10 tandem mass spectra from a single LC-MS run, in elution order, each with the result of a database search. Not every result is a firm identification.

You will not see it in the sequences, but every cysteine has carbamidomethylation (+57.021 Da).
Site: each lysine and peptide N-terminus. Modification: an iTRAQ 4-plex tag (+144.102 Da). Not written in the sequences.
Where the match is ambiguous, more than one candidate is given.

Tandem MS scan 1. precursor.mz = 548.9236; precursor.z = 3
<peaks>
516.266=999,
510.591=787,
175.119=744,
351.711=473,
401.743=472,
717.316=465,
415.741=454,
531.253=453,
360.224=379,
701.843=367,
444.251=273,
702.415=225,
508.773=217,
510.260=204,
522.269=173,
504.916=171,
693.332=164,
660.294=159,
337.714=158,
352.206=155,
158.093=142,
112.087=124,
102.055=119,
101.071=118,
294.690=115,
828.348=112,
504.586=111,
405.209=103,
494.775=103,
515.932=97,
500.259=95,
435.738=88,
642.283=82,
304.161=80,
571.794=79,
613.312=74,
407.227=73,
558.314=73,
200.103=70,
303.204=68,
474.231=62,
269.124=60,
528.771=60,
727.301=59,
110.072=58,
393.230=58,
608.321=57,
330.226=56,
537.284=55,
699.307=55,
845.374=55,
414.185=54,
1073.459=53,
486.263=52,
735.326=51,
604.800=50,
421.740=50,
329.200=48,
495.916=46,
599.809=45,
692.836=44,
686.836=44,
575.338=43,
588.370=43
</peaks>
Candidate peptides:
#1 GKGGNQGEGS[+79.9663]TER: 98%
Chemical formula: C56[13C]6H106N21[15N]2O27P
Theoretical neutral mass: 1643.7508 Da
Precursor error: -1.1 ppm
Precursor neutral mass: 1643.749 Da
Explained peaks:
p-98^3	516.266
y1	175.119
b5^2	351.711
y7-98	717.316
b6^2	415.741
y5-98	531.253
b7^2	444.251
b5	702.415
b8^2	508.773
y6-98	660.294
y1-17	158.093
imm(R-17)	112.087
imm(E)	102.055
imm(Q)	101.071
b4^2	294.690
y3	405.209
b8-17^2	500.259
b7-17^2	435.738
y2	304.161
b10-98^2	571.794
b6-17^2	407.227
y4-98	474.231
b9-17^2	528.771
internal-KG	330.226
b9^2	537.284
y8-98	845.374
y11-98	1073.459
b12-98^2	686.836
b4	588.370

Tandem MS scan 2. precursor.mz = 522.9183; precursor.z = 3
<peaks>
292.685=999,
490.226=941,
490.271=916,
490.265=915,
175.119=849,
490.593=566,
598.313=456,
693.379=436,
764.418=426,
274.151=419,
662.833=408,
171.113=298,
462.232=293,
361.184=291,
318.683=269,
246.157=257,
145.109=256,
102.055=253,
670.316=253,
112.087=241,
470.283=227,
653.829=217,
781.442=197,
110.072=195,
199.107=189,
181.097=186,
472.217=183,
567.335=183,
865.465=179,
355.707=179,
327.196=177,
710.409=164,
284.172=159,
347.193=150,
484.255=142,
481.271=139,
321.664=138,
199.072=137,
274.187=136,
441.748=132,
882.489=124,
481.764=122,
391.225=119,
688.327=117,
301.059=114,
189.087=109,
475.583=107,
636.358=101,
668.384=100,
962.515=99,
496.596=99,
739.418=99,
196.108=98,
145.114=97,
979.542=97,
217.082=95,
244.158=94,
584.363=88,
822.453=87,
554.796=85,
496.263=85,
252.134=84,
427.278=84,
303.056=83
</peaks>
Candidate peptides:
#1 ESEPTAGS[+79.9663]PGRVR: 99%
Chemical formula: C58[13C]3H104N20[15N]O25P
Theoretical neutral mass: 1565.7321 Da
Precursor error: +0.6 ppm
Precursor neutral mass: 1565.733 Da
Explained peaks:
y5^2	292.685
b3	490.226
y10-98^2	490.271
y1	175.119
y12-98^2	598.313
b1	274.151
internal-PT-28	171.113
a3	462.232
b2	361.184
a1	246.157
intact tag	145.109
imm(E)	102.055
b5-18	670.316
imm(R-17)	112.087
y4-17	470.283
y8-98	781.442
internal-PT	199.107
internal-PT-18	181.097
b3-18	472.217
y5-17	567.335
y7-98^2	355.707
y6-98^2	327.196
y7-98	710.409
y5-17^2	284.172
internal-SE-18	199.072
y2	274.187
y9-98^2	441.748
y9-98	882.489
y8-98^2	391.225
b5	688.327
internal-SE-28	189.087
y10-98	979.542
internal-SE	217.082
y4^2	244.158
y5	584.363
y11-98^2	554.796

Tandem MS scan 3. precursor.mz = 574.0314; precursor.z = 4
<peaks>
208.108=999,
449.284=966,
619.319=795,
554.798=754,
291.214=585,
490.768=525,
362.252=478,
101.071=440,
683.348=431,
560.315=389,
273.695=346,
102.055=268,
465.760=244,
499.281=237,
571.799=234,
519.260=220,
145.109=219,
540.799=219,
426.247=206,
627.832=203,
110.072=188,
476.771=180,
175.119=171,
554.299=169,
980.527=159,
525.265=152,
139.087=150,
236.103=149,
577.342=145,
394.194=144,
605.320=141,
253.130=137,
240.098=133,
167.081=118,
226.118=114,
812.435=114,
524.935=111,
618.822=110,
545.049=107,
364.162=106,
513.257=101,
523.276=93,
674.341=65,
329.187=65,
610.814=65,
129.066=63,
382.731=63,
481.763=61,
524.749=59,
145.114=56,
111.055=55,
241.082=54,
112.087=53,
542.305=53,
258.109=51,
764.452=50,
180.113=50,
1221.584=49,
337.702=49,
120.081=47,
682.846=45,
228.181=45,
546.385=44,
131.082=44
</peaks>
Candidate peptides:
#1 AFKESEQEQSS[+79.9663]PQSAK: 80%
#2 AFKESEQEQS[+79.9663]SPQSAK: 20%
The site of the modification is ambiguous.
Precursor neutral mass: 2292.096 Da
Explained peaks (first sequence):
y3	449.284
b8^2	619.319
b7^2	554.798
y1	291.214
b6^2	490.768
y2	362.252
imm(Q)	101.071
b9^2	683.348
y4-17	560.315
imm(E)	102.055
intact tag	145.109
b5^2	426.247
b6	980.527
y4	577.342
internal-EQ-18	240.098
internal-PQ	226.118
b9-18^2	674.341
y5-17^2	329.187
b4^2	382.731
b6-18^2	481.763
internal-EQ	258.109
b4	764.452
y5^2	337.702
imm(F)	120.081

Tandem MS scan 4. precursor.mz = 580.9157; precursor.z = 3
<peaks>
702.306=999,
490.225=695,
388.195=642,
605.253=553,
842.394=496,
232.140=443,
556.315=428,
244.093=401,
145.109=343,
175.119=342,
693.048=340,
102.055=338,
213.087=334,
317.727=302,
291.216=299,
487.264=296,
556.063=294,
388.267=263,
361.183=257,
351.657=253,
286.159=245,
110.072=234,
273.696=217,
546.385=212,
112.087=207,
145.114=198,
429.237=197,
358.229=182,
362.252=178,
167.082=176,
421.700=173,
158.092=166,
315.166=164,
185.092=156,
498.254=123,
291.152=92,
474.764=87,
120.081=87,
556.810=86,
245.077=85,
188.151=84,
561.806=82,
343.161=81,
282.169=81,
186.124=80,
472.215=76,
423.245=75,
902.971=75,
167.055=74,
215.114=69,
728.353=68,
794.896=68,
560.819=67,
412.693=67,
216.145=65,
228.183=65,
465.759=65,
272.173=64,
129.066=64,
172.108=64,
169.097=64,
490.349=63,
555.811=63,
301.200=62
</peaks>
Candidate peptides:
#1 HFS[+79.9663]TENVPDEEGR: 70%
#2 HFST[+79.9663]ENVPDEEGR: 30%
The site of the modification is ambiguous.
Precursor neutral mass: 1739.725 Da
Explained peaks (first sequence):
y6	702.306
y4	490.225
y5	605.253
b6-98	842.394
y2	232.140
internal-EN	244.093
intact tag	145.109
y1	175.119
imm(E)	102.055
internal-PD	213.087
y3	361.183
y6^2	351.657
imm(H)	110.072
imm(R-17)	112.087
b2	429.237
b6-98^2	421.700
y1-17	158.092
internal-PD-28	185.092
b3-98	498.254
imm(F)	120.081
internal-DE	245.077
internal-ENV	343.161
b1	282.169
y4-18	472.215
y2-17	215.114
b5-98	728.353

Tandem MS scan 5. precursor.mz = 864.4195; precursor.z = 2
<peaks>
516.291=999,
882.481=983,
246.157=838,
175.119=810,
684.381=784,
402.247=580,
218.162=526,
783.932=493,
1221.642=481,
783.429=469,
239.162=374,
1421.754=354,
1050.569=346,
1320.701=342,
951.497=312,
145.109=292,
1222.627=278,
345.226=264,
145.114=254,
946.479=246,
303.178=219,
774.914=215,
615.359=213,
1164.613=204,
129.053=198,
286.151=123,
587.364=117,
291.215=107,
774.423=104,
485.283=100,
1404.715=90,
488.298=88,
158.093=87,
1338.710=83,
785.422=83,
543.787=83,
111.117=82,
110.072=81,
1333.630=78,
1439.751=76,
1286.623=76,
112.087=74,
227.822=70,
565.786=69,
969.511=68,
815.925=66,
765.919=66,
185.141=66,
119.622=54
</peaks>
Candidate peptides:
#1 TVGNVS[+79.9663]PTAQM[+15.9949]VQR: 99%
Chemical formula: C65[13C]3H119N21[15N]O26PS
Theoretical neutral mass: 1726.8195 Da
Precursor error: +2.8 ppm
Precursor neutral mass: 1726.824 Da
Explained peaks:
b4	516.291
b8-98	882.481
b1	246.157
y1	175.119
b6-98	684.381
b3	402.247
a1	218.162
intact tag	145.109
b2	345.226
y8	946.479
y2	303.178
b5	615.359
y2-17	286.151
a5	587.364
y4-64	485.283
a4	488.298
y1-17	158.093
y7-64	785.422
imm(R-17)	112.087

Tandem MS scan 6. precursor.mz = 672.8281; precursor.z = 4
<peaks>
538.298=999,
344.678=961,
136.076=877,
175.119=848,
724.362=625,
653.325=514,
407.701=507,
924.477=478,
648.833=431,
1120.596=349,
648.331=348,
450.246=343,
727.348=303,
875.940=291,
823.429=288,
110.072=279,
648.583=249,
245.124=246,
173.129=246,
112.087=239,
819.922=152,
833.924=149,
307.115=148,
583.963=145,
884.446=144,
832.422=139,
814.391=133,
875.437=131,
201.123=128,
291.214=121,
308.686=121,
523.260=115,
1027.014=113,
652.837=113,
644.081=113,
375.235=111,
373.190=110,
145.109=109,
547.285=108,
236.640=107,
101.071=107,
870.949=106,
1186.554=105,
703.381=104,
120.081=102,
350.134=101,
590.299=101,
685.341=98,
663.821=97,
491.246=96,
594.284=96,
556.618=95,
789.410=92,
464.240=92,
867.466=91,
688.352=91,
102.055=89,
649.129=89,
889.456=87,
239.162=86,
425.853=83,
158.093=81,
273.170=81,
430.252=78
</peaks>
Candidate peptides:
#1 GNRTDGS[+79.9663]ISGDRQPVTVADYISR: 98%
Chemical formula: C105[13C]3H179N35[15N]O42P
Theoretical neutral mass: 2687.2786 Da
Precursor error: +1.7 ppm
Precursor neutral mass: 2687.283 Da
Explained peaks:
y4	538.298
b5^2	344.678
imm(Y)	136.076
y1	175.119
y6	724.362
y5	653.325
b7-98^2	407.701
y8	924.477
p-98^4 M+2	648.833
y10	1120.596
p-98^4	648.331
y7	823.429
p-98^4 M+1	648.583
y2-17	245.124
internal-IS-28	173.129
imm(R-17)	112.087
b15-98^2	833.924
b16-98^2	884.446
y15^2	832.422
b7-98	814.391
internal-IS	201.123
b19-98^2	1027.014
y3	375.235
b6^2	373.190
intact tag	145.109
b3^2	236.640
imm(Q)	101.071
b11-98	1186.554
internal-ADY	350.134
b8-98^2	464.240
b5	688.352
y1-17	158.093

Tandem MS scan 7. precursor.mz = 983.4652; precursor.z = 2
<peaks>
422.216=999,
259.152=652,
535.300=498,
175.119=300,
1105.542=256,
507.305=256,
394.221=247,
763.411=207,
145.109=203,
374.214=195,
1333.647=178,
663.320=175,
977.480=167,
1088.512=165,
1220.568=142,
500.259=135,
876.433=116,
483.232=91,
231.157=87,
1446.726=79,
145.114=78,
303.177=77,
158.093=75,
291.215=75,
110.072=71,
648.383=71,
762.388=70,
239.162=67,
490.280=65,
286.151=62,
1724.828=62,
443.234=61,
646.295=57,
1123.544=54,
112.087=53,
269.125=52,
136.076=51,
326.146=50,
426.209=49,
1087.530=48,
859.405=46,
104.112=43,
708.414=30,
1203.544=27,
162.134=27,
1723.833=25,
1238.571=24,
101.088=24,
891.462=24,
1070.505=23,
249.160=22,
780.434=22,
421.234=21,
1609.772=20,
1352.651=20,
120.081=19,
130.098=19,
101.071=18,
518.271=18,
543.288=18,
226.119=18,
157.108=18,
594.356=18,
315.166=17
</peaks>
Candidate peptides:
#1 NYILDQTNVYGS[+79.9663]AQR: 99%
Chemical formula: C79[13C]3H129N23[15N]O30P
Theoretical neutral mass: 1964.9115 Da
Precursor error: +2.2 ppm
Precursor neutral mass: 1964.916 Da
Explained peaks:
b2	422.216
b1	259.152
b3	535.300
y1	175.119
y10-98	1105.542
a3	507.305
a2	394.221
b5	763.411
intact tag	145.109
y3	374.214
y12-98	1333.647
y6-98	663.320
y9-98	977.480
y11-98	1220.568
y5-98	500.259
y8-98	876.433
a1	231.157
y13-98	1446.726
y2	303.177
y1-17	158.093
b4	648.383
y7-98	762.388
y2-17	286.151
y4-98	443.234
imm(R-17)	112.087
imm(Y)	136.076
b6	891.462
imm(Q)	101.071
b3-17	518.271
y1-18	157.108
internal-TNV	315.166

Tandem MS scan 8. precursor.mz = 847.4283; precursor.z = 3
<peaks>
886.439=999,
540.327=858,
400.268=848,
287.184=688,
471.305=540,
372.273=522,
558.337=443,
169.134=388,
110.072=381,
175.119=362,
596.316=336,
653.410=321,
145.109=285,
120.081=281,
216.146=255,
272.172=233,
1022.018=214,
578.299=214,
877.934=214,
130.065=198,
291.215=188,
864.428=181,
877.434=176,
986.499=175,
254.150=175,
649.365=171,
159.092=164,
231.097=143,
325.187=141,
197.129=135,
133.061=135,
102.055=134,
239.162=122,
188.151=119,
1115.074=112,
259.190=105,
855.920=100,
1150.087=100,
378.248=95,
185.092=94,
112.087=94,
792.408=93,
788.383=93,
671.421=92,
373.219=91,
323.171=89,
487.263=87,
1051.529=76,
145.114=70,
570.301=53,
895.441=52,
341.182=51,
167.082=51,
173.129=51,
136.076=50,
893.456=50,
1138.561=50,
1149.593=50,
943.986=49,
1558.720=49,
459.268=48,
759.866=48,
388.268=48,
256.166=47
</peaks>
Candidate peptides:
#1 AAIASIPVGSFESGTTGRPGS[+79.9663]TPR: 85%
#2 another sequence or form: 15%
Chemical formula: C103[13C]3H175N31[15N]O38P
Theoretical neutral mass: 2539.2554 Da
Precursor error: +3.0 ppm
Precursor neutral mass: 2539.263 Da
Explained peaks:
y18-98^2	886.439
b5-18	540.327
b3	400.268
b2	287.184
b4	471.305
a3	372.273
b5	558.337
internal-PV-28	169.134
y1	175.119
y6-98	596.316
b6-18	653.410
intact tag	145.109
imm(F)	120.081
b1	216.146
y2	272.172
y21-98^2	1022.018
y12-98^2	578.299
y20-98^2	986.499
internal-PVG	254.150
internal-PV	197.129
imm(E)	102.055
a1	188.151
a2	259.190
imm(R-17)	112.087
y16-98^2	788.383
b6	671.421
y3	373.219
internal-PVGS	341.182
y15-98^2	759.866
internal-AIA	256.166

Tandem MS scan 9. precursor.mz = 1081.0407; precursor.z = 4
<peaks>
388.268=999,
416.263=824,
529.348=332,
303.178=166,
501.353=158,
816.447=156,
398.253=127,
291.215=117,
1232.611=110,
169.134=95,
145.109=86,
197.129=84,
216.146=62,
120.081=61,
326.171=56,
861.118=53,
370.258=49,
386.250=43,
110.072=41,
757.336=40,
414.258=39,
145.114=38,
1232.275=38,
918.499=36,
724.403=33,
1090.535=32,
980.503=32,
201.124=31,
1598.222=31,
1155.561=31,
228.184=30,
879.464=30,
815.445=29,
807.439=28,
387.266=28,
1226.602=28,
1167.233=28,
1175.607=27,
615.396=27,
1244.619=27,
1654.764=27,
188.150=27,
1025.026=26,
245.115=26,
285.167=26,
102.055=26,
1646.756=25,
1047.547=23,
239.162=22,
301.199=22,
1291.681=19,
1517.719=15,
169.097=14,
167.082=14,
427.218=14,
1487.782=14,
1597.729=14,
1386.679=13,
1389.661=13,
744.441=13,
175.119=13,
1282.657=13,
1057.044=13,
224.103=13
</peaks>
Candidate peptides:
#1 ASLLPVETSQDLEDKMEGSFGS[+79.9663]PSKQESSENLPK: 80%
#2 another sequence or form: 20%
Precursor neutral mass: 4320.134 Da
Explained peaks:
y2	388.268
b3	416.263
b4	529.348
b2	303.178
y3	501.353
y12^2	816.447
b3-18	398.253
y1	291.215
internal-PV-28	169.134
intact tag	145.109
internal-PV	197.129
b1	216.146
imm(F)	120.081
internal-PVE	326.171
y2-18	370.258
y7	918.499
y10^2	724.403
internal-SL	201.124
y14-98^2	879.464
y12-18^2	807.439
y9	1175.607
y4	615.396
a1	188.150
y17-98^2	1025.026
b2-18	285.167
imm(E)	102.055
y8	1047.547
internal-PVET	427.218
y5	744.441

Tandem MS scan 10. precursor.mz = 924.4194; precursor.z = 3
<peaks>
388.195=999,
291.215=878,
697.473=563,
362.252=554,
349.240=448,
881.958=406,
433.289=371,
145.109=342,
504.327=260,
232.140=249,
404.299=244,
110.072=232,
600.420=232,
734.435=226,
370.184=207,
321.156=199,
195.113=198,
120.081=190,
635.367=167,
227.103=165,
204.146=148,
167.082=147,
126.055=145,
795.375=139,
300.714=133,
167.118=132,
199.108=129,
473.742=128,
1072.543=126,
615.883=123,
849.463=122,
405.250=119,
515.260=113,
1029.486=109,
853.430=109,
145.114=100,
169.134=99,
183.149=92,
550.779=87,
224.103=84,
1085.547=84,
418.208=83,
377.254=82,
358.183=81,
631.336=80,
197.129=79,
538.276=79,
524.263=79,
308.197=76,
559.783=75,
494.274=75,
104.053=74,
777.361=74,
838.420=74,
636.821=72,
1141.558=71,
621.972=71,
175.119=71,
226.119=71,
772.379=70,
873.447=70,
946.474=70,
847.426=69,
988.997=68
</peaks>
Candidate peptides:
#1 SSS[+79.9663]PASTS[+79.9663]PPRGLMFDDVMAAAK: 50%
#2 SSS[+79.9663]PAS[+79.9663]TSPPRGLMFDDVMAAAK: 15%
#3 SS[+79.9663]SPASTS[+79.9663]PPRGLMFDDVMAAAK: 5%
#4 SSS[+79.9663]PAST[+79.9663]SPPRGLMFDDVMAAAK: 5%
#5 another sequence or form: 25%
The site of the modification is ambiguous.
Precursor neutral mass: 2770.236 Da
Explained peaks (first sequence):
b3-98	388.195
y1	291.215
y2	362.252
y15^2	881.958
y3	433.289
intact tag	145.109
y4	504.327
b1	232.140
y6	734.435
internal-PP	195.113
imm(F)	120.081
y5	635.367
a1	204.146
internal-PP-28	167.118
y8-18^2	473.742
y7	849.463
imm(M)	104.053
y15-17^2	873.447
y8-18	946.474

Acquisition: The biological material was derived from Mus musculus. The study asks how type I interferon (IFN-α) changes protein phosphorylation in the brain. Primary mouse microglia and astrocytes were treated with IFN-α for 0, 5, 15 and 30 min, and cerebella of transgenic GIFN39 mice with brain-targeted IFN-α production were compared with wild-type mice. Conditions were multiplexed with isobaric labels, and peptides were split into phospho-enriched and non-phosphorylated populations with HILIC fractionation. Recorded for this sample: material: primary astrocytes; extract: singly phosphorylated peptides; fraction: 2. Digestion protease: trypsin. Measurements were performed with Q Exactive as the instrument.